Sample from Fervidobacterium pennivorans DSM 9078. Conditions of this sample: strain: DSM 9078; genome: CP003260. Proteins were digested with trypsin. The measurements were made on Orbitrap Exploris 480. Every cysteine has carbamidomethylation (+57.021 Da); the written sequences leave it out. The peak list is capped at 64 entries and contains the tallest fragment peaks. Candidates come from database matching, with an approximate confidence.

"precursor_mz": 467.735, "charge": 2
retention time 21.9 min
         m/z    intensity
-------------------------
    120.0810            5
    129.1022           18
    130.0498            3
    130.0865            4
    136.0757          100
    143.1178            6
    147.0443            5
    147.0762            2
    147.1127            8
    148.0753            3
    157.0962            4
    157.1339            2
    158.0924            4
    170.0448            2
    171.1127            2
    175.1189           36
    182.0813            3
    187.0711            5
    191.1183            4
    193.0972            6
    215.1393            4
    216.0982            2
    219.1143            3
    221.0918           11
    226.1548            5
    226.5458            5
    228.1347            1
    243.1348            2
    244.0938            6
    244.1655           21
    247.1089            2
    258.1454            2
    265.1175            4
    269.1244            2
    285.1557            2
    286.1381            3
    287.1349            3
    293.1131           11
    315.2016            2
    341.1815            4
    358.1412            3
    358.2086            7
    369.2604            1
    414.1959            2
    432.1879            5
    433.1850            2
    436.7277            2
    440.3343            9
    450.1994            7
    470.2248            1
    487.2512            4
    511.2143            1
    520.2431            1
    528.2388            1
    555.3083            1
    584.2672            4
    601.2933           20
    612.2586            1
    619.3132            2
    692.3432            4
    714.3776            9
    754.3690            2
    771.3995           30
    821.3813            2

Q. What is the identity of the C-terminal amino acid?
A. That is lysine (K).

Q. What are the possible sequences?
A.
  YGINENPK (99%)

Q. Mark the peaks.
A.
mz,ion
136.0757,imm Y
771.3995,y7
244.1655,y2
601.2933,y5
129.1022,y1-H2O
221.0918,b2
714.3776,y6
147.1127,y1
358.2086,y3
143.1178,GI-CO internal
193.0972,a2
244.0938,NE internal
226.1548,y2-H2O
584.2672,y5-NH3
130.0865,y1-NH3
341.1815,y3-NH3
487.2512,y4
754.3690,y7-NH3
171.1127,GI internal
285.1557,GIN internal
414.1959,GINE internal
216.0982,NE-CO internal
228.1347,IN internal
470.2248,y4-NH3

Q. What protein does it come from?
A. Dipeptidyl aminopeptidase/acylaminoacyl peptidase (Ferpe_1527, H9UDK2), residues 276 to 283.

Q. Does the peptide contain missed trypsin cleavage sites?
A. There are none.

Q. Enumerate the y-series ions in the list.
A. y1, y2, y3, y4, y5, y6 and y7.